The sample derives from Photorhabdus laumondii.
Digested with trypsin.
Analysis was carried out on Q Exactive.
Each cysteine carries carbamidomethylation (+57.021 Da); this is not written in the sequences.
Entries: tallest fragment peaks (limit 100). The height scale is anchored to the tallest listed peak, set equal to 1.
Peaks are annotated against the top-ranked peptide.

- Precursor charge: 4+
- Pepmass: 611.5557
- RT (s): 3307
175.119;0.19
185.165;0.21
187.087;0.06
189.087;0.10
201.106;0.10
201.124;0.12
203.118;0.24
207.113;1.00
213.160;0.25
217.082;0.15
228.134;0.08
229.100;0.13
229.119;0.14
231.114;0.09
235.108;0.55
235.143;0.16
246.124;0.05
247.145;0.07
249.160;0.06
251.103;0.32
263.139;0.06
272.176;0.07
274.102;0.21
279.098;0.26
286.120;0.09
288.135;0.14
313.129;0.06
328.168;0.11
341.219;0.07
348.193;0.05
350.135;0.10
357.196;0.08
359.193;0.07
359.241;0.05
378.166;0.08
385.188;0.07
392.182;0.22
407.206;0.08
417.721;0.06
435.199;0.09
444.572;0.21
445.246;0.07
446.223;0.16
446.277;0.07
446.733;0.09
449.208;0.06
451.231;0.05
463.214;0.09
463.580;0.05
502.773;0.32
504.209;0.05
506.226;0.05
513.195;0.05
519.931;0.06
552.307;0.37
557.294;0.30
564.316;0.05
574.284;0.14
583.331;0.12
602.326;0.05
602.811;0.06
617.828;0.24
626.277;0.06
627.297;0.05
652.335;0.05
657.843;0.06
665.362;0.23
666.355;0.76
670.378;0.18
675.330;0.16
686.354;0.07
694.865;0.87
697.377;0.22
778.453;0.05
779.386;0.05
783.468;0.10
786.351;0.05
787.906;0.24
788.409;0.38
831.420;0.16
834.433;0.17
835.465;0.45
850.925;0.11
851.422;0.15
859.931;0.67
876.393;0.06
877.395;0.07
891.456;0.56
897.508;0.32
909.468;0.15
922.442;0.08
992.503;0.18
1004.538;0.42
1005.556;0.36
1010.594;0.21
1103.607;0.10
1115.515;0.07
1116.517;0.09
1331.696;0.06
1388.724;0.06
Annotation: 175.119 is y1, 201.106 is internal PM-CO, 201.124 is internal ID-CO, 203.118 is internal MV-CO, 207.113 is a2, 229.100 is internal PM, 229.119 is internal ID, 231.114 is internal MV, 235.108 is b2, 235.143 is internal YV-CO, 251.103 is internal DY-CO, 263.139 is internal YV, 279.098 is internal DY, 286.120 is internal GPM, 328.168 is internal PMV, 348.193 is b3, 359.241 is y3, 378.166 is internal DYV, 385.188 is internal GPMV, 392.182 is internal YID, 417.721 is y7++, 444.572 is y12+++, 446.277 is y4, 463.214 is b4, 463.580 is y13+++, 502.773 is y9++, 552.307 is y10++, 583.331 is y5, 617.828 is y11++, 626.277 is b5, 657.843 is y12-NH3++, 666.355 is y12++, 686.354 is y13-NH3++, 694.865 is y13++, 697.377 is y6, 779.386 is y14-NH3++, 787.906 is y14++, 788.409 is y14++ M+1, 831.420 is y15++, 834.433 is y7, 850.925 is y16-H2O++, 851.422 is y16-H2O++ M+1, 859.931 is y16++, 891.456 is y8, 909.468 is y17++, 1004.538 is y9, 1005.556 is y9 M+1, 1103.607 is y10, 1331.696 is y12, 1388.724 is y13
Candidate: AYIDYVGSWGPMVLGHNHSAIR
Probability correct: 99%
Mods: none | Chemical formula: C111H163N31O30S | Backbone bonds with an ion: 19 of 21 | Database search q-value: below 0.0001 | From protein: Glutamate-1-semialdehyde 2,1-aminomutase (hemL, Q7N845) | Location: 51-72 | Precursor neutral mass: 2442.194 Da
Likely also present: VLINLLPDTPK (2+), giving 213.160 is b2, 557.294 is y5, 670.378 is y6, 783.468 is y7, 897.508 is y8, 1010.594 is y9